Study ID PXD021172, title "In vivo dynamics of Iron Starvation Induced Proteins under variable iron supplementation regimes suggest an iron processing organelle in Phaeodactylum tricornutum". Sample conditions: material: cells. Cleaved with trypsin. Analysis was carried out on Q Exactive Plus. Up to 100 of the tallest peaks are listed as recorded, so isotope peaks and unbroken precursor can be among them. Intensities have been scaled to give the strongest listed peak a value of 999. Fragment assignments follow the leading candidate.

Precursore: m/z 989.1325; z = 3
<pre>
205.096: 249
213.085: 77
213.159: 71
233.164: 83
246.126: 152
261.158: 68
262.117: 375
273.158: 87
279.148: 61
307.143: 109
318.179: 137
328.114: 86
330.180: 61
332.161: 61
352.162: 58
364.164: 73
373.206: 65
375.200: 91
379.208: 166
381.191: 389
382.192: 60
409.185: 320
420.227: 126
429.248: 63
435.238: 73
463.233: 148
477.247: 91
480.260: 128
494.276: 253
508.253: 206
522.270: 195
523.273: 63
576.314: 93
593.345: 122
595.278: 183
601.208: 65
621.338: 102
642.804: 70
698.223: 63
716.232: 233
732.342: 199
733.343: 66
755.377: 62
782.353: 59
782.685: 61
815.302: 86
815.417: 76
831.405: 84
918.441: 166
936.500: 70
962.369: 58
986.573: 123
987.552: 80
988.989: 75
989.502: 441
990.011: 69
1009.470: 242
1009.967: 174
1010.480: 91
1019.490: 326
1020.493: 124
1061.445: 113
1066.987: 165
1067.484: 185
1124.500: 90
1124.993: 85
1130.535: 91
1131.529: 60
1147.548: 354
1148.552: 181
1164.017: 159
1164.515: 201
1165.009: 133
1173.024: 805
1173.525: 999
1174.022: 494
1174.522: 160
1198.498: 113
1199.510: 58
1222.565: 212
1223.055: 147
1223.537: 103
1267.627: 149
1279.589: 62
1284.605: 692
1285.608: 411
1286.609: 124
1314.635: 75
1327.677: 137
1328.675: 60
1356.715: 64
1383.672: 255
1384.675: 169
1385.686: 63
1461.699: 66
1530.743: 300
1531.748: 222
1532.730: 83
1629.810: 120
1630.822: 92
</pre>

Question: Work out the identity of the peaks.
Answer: 379.208 [y3 +GFR], 508.253 [y4 +E], 595.278 [y5 +S], 732.342 [y6 +H], 831.405 [y7 +V], 918.441 [y8 +S], 1019.490 [y9 +T], 1147.548 [y10 +Q], 1284.605 [y11 +H], 642.804 [y11 2+], 1383.672 [y12 +V], 1530.743 [y13 +F], 1629.810 [y14 +V], 815.417 [y14 2+], 1009.470 [y18 2+], 1066.987 [y19 2+ +D], 1124.500 [y20 2+ +D], 1173.024 [y21 2+ +P], 1222.565 [y22 2+ +V], 205.096 [b2 +GF], 262.117 [b3 +G], 409.185 [b4 +F], 522.270 [b5 +I], 621.338 [b6 +V], 1130.535 [y10-NH3], 1164.017 [y21-H2O 2+], 381.191 [a4], 494.276 [a5], 593.345 [a6], 213.085 [internal-PD], 213.159 [internal-IV], 233.164 [internal-FI-CO], 261.158 [internal-FI], 318.179 [internal-GFI], 328.114 [internal-PDD], 352.162 [internal-FGF], 601.208 [internal-PDDGSE], 382.192 [a4 isotope], 523.273 [b5 isotope], 733.343 [y6 isotope], 1009.967 [y18 2+ isotope], 1020.493 [y9 isotope], 1067.484 [y19 2+ isotope], 1124.993 [y20 2+ isotope], 1131.529 [y10-NH3 isotope], 1148.552 [y10 isotope], 1164.515 [y21-H2O 2+ isotope], 1165.009 [y21-H2O 2+ 2nd isotope], 1173.525 [y21 2+ isotope], 1174.022 [y21 2+ 2nd isotope], 1174.522 [y21 2+ 3rd isotope], 1285.608 [y11 isotope], 1286.609 [y11 2nd isotope], 1384.675 [y12 isotope], 1385.686 [y12 2nd isotope], 1531.748 [y13 isotope], 1630.822 [y14 isotope]

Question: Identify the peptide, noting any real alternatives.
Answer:
1) GFGFIVPDDGSEDVFVHQTSVHSEGFR (high, 99%)

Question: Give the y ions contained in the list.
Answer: y3, y4, y5, y6, y7, y8, y9, y10, y11, y12, y13, y14, y18, y19, y20, y21 and y22.

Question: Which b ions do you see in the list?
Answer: b2, b3, b4, b5 and b6.

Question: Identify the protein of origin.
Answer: CSD domain-containing protein (PTTT1_LOCUS14090, A0A8J9X2F9), residues 19 to 45.